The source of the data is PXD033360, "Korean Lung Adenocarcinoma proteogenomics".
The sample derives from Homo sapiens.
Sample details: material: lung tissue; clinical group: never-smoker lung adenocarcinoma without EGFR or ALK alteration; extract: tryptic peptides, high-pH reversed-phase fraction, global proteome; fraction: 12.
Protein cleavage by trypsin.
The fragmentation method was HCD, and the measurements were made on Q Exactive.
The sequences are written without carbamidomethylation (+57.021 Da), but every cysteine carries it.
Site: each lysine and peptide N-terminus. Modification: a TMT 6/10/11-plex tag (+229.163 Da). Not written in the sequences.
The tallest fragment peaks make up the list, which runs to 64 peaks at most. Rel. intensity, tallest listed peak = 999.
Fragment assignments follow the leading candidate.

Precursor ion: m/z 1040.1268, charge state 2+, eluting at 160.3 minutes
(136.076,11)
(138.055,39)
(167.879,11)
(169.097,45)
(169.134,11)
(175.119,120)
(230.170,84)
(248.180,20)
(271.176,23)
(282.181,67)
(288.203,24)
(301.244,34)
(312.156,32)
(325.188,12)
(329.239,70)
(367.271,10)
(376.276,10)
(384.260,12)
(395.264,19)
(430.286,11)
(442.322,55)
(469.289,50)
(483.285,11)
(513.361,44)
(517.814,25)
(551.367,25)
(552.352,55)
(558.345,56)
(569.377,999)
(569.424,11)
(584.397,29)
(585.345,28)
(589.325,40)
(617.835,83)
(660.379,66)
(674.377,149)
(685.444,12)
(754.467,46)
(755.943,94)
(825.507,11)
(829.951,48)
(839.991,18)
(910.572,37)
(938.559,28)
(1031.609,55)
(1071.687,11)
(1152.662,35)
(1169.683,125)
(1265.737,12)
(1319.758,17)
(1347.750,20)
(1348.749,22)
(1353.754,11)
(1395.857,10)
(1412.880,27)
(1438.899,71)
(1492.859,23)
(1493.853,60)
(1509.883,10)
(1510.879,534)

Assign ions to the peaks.
y1 +R	175.119
y2 +L	288.203
y5 +PAL	569.377
y8 +ILD	910.572
b1 +V	329.239
b2 +I	442.322
b3 +A	513.361
b4 +A	584.397
b5 +T	685.444
b9	1169.683
b9²⁺	585.345
b11 +IL	1395.857
b12 +D	1510.879
b12²⁺	755.943
b14²⁺ +PA	839.991
y2-NH3	271.176
y3-NH3	384.260
y5-NH3	552.352
b7-NH3	938.559
b9-NH3	1152.662
b10-NH3	1265.737
b12-H2O	1492.859
b12-NH3	1493.853
a1	301.244
parent-NH3²⁺	1031.609
int. PA	169.097
int. PAL	282.181
int. PALL	395.264
cleaved tag	230.170

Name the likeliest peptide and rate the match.
VIAATNRVDILDPALLR - secure

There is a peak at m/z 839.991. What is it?
The ion at m/z 839.991 is b14²⁺, corresponding to the first 14 residues (VIAATNRVDILDPA), charge 2+.